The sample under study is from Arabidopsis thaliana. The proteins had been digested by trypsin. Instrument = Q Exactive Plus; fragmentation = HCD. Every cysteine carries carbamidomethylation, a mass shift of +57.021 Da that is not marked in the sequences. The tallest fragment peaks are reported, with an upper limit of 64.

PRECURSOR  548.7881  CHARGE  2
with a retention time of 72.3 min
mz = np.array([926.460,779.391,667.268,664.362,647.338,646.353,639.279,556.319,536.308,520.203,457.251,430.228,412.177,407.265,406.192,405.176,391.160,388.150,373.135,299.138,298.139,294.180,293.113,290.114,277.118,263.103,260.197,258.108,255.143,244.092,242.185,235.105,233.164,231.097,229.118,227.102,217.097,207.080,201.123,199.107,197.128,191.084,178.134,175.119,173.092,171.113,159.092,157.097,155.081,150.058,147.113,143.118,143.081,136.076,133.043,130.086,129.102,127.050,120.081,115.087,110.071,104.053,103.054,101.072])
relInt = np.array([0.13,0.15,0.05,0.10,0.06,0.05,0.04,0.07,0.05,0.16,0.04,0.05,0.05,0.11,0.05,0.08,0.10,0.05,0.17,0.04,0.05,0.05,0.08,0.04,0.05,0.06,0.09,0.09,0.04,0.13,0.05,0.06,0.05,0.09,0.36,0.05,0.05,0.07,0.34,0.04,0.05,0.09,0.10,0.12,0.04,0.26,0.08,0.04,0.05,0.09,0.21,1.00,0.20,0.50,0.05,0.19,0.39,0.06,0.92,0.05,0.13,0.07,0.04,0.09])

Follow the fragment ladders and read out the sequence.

The precursor's neutral mass is 1095.562 Da, given m/z 548.7881 and charge 2+.

y ladder, read from the C-terminal end, beginning with water plus a proton (19.018):
y1 147.113: +128.095 = K
y2 260.197: +113.084 = L/I
y3 407.265: +147.068 = F
y4 536.308: +129.043 = E
y5 664.362: +128.054 = Q
y6 779.391: +115.029 = D
y7 926.460: +147.069 = F
What is left from the last y ion to MH+: 170.11 = a gap that could be A + V, or G + L/I

Together the steps give [170.11 Da]FDQEFLK, with each open stretch written as its mass. I and L are not distinguished.

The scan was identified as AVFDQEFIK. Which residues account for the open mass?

The gap of 170.11 is AV, calculated 170.106.
Calculated mass 1095.560 Da; observed 1095.562 Da.

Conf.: 0.99
Fragment assignments: 101.072 [imm Q], 120.081 [imm F], 129.102 [y1-H2O], 130.086 [y1-NH3], 143.118 [a2], 147.113 [y1], 171.113 [b2], 235.105 [internal FD-CO], 242.185 [y2-H2O], 244.092 [internal DQ], 258.108 [internal QE], 260.197 [y2], 263.103 [internal FD], 277.118 [internal EF], 373.135 [internal DQE], 391.160 [internal FDQ], 405.176 [internal QEF], 407.265 [y3], 520.203 [internal FDQE], 536.308 [y4], 646.353 [y5-H2O], 647.338 [y5-NH3], 664.362 [y5], 779.391 [y6], 926.460 [y7]